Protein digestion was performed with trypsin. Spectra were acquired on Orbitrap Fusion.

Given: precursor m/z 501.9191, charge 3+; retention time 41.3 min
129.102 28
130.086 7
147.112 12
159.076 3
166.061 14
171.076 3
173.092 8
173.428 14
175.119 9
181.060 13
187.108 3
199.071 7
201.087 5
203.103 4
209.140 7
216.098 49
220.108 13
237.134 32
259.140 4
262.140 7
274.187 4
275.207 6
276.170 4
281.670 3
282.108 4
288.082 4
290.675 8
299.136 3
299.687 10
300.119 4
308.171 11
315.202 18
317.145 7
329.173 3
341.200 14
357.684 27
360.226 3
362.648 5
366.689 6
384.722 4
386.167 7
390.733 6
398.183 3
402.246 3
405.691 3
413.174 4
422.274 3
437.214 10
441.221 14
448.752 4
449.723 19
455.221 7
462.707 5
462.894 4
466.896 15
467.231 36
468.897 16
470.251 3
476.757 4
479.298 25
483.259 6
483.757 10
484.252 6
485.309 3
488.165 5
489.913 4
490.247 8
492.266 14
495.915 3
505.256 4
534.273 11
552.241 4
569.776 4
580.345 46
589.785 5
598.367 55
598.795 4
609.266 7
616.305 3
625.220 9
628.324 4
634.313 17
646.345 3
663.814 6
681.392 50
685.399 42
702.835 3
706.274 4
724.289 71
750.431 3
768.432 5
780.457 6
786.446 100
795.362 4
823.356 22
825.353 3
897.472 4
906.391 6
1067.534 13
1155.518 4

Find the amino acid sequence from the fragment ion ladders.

The precursor is at m/z 501.9191, its charge is 3+, and its neutral mass is 1502.735 Da.

y series from the C-terminal end, starting value H2O + H+ (19.018):
y1 147.112: +128.094 = K
y2 275.207: +128.095 = K
y3 422.274: +147.067 = F
y4 479.298: +57.024 = G
y5 580.345: +101.047 = T
y6 681.392: +101.047 = T
y7 780.457: +99.065 = V
y? 1067.534: +287.077 = an unassigned stretch
Delta (MH+ - last y): 436.21 = an unassigned stretch

b ladder as read from the N-terminus, with a proton (1.007) as the base:
b2 237.134: +236.127 = tentatively H + V, order unknown
b3 308.171: +71.037 = A
b4 437.214: +129.043 = E
b5 552.241: +115.027 = D
b6 609.266: +57.025 = G
b7 724.289: +115.023 = D
b8 823.356: +99.067 = V

So far the sequence reads (236.127 Da)AEDGDVTTGFKK, with masses in place of the unread parts.

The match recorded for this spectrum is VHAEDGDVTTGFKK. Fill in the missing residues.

236.127: VH, 236.127 by calculation
Whole peptide: calculated 1502.737 Da, measured 1502.735.

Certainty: 99%
Peak assignments:
147.11: y1 +K
275.21: y2 +K
422.27: y3 +F
479.30: y4 +G
580.35: y5 +T
290.68: y5^2+
681.39: y6 +T
341.20: y6^2+
780.46: y7 +V
390.73: y7^2+
476.76: y9^2+ +GD
1067.53: y10 +D
534.27: y10^2+
598.80: y11^2+ +E
634.31: y12^2+ +A
702.84: y13^2+ +H
468.90: y13^3+
237.13: b2 +VH
308.17: b3 +A
437.21: b4 +E
552.24: b5 +D
609.27: b6 +G
724.29: b7 +D
362.65: b7^2+
823.36: b8 +V
462.71: b9^2+ +T
129.10: y1-18
130.09: y1-17
281.67: y5-18^2+
589.79: y11-18^2+
706.27: b7-18
906.39: b9-18
209.14: a2
795.36: a8
495.92: precursor-18^3+
288.08: int DGD
Apparently also in the isolation window: SQTSPVQVR/2 at m/z 501.27, with y1 175.12, b2 216.10, y2 274.19, b3 317.15, y3 402.25, y5 598.37, y6 685.40, y7 786.45